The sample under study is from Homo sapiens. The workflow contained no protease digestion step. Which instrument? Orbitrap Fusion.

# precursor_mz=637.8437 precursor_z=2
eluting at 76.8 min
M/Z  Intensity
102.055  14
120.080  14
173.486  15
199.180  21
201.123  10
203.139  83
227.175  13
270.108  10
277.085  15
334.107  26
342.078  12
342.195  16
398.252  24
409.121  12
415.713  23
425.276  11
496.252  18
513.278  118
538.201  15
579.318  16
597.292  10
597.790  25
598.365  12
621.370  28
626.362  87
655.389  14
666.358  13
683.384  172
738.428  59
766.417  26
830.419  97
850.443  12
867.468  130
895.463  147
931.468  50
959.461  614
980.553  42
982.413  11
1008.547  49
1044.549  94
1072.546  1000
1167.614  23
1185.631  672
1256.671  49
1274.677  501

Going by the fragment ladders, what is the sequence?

Neutral mass 1273.673 Da (precursor m/z 637.8437, 2+).

b ions, from the N-terminus, starting at a proton (1.007):
b ion 398.252: +397.245 = a gap (residues unknown)
b ion 513.278: +115.026 = D
b ion 626.362: +113.084 = L/I
b ion 683.384: +57.022 = G
b ion 830.419: +147.035 = M(+15.99)
b ion 959.461: +129.042 = E
b ion 1072.546: +113.085 = L/I
b ion 1185.631: +113.085 = L/I
The last b ion falls 71.04 short of MH+ minus water, which corresponds to A

These singly charged ions give only part of the sequence: (397.245 Da)DLGM(ox)ELLA. Each L may be isoleucine.

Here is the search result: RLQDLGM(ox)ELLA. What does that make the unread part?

RLQ accounts for the 397.245 gap (calc. 397.244).
Whole peptide: calculated 1273.670 Da, measured 1273.673.

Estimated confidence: 0.99
Fragment assignments: 102.055 [imm E]; 199.180 [int. LL-CO]; 203.139 [y2]; 227.175 [int. LL]; 277.085 [int. M(ox)E]; 334.107 [int. GM(ox)E]; 342.195 [b6++]; 398.252 [b3]; 415.713 [b7++]; 496.252 [b4-NH3]; 513.278 [b4]; 598.365 [a5]; 626.362 [b5]; 655.389 [a6]; 666.358 [b6-NH3]; 683.384 [b6]; 766.417 [b7-CH4SO]; 830.419 [b7]; 895.463 [b8-CH4SO]; 931.468 [a8]; 959.461 [b8]; 1008.547 [b9-CH4SO]; 1044.549 [a9]; 1072.546 [b9]; 1167.614 [b10-H2O]; 1185.631 [b10]; 1274.677 [prec]